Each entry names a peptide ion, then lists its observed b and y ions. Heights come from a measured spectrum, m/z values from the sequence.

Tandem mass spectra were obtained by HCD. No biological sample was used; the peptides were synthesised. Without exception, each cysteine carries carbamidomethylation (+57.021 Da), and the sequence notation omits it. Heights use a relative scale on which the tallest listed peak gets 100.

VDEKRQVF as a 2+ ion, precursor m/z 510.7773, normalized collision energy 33
166.086 → 87.01 [y1], 215.103 → 37.99 [b2], 339.208 → 16.00 [y5^2],
344.145 → 6.00 [b3], 378.704 → 29.00 [b6^2], 403.730 → 66.02 [y6^2],
428.238 → 46.00 [b7^2], 461.243 → 100.00 [y7^2], 549.314 → 25.00 [y4],
628.341 → 18.99 [b5], 677.409 → 49.00 [y5], 756.400 → 45.00 [b6],
806.452 → 50.98 [y6], 855.468 → 22.00 [b7], 921.479 → 72.02 [y7]

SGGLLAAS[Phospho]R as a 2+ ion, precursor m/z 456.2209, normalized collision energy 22
145.061 → 11.00 [b2], 175.119 → 4.00 [y1], 202.082 → 33.01 [b3],
299.141 → 5.00 [y5^2], 315.166 → 83.01 [b4], 342.117 → 4.00 [y2],
355.683 → 5.00 [y6^2], 384.194 → 6.00 [y7^2], 412.705 → 3.00 [y8^2],
413.154 → 15.00 [y3], 428.250 → 37.99 [b5], 484.192 → 81.01 [y4],
597.276 → 100.00 [y5], 710.360 → 8.00 [y6], 767.381 → 12.00 [y7],
824.403 → 3.00 [y8]

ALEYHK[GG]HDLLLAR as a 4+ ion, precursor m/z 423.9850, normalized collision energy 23
175.119 → 2.00 [y1], 180.124 → 3.00 [y3^2], 185.128 → 13.00 [b2],
236.666 → 1.00 [y4^2], 246.156 → 12.00 [y2], 314.171 → 1.00 [b3],
359.240 → 34.01 [y3], 370.177 → 2.00 [b8^3], 406.235 → 5.00 [y9^3],
407.872 → 4.00 [b9^3], 419.251 → 1.00 [y7^2], 445.567 → 4.00 [b10^3],
460.590 → 12.00 [y10^3], 472.324 → 16.00 [y4], 497.249 → 2.00 [b7^2],
503.604 → 100.00 [y11^3], 540.320 → 4.00 [y8^2], 541.298 → 93.99 [y12^3],
554.762 → 5.00 [b8^2], 585.408 → 5.00 [y5], 608.849 → 5.00 [y9^2],
611.304 → 11.00 [b9^2], 667.846 → 9.00 [b10^2], 690.381 → 6.00 [y10^2],
700.435 → 3.00 [y6], 754.902 → 2.00 [y11^2]

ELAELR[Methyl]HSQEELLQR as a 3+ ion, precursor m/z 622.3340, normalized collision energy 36
175.119 → 14.00 [y1], 243.134 → 11.00 [b2], 303.178 → 5.00 [y2],
314.171 → 4.00 [b3], 416.262 → 9.00 [y3], 432.240 → 1.00 [b7^2],
458.248 → 1.00 [y7^2], 475.756 → 2.00 [b8^2], 529.346 → 18.01 [y4],
539.786 → 2.00 [b9^2], 570.294 → 6.00 [y9^2], 604.307 → 6.00 [b10^2],
655.352 → 12.00 [y10^2], 658.388 → 16.00 [y5], 668.828 → 4.00 [b11^2],
711.894 → 38.99 [y11^2], 725.370 → 1.00 [b12^2], 726.414 → 2.00 [b6],
776.416 → 28.00 [y12^2], 781.912 → 1.00 [b13^2], 787.431 → 22.00 [y6],
811.934 → 100.00 [y13^2], 863.473 → 3.00 [b7], 868.476 → 9.00 [y14^2],
915.489 → 8.00 [y7], 1002.521 → 12.00 [y8], 1139.580 → 7.00 [y9],
1207.607 → 1.00 [b10]

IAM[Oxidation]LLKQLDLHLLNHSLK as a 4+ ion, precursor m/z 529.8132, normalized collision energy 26
147.113 → 3.00 [y1], 185.128 → 8.00 [b2], 260.197 → 1.00 [y2],
332.164 → 4.00 [b3], 412.753 → 3.00 [y7^2], 445.248 → 3.00 [b4],
481.283 → 4.00 [y8^2], 484.288 → 2.00 [y4], 520.307 → 2.00 [y13^3],
521.802 → 3.00 [b9^2], 537.825 → 21.00 [y9^2], 558.002 → 3.00 [y14^3],
558.332 → 6.00 [b5], 595.338 → 5.00 [y10^2], 595.696 → 8.00 [y15^3],
598.331 → 3.00 [y5], 619.685 → 2.00 [b16^3], 644.708 → 37.99 [y16^3],
646.873 → 3.00 [b11^2], 651.880 → 4.00 [y11^2], 668.387 → 100.00 [y17^3],
711.415 → 5.00 [y6], 715.909 → 6.00 [y12^2], 779.957 → 2.00 [y13^2],
814.486 → 2.00 [b7], 824.499 → 6.00 [y7], 836.499 → 2.00 [y14^2],
1042.597 → 2.00 [b9]

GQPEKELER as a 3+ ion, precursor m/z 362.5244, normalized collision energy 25
175.119 → 11.00 [y1], 186.087 → 20.00 [b2], 304.162 → 5.00 [y2],
337.695 → 4.00 [y5^2], 402.217 → 4.00 [y6^2], 417.246 → 7.00 [y3],
450.743 → 100.00 [y7^2], 546.288 → 10.00 [y4], 674.383 → 24.00 [y5],
803.426 → 16.00 [y6]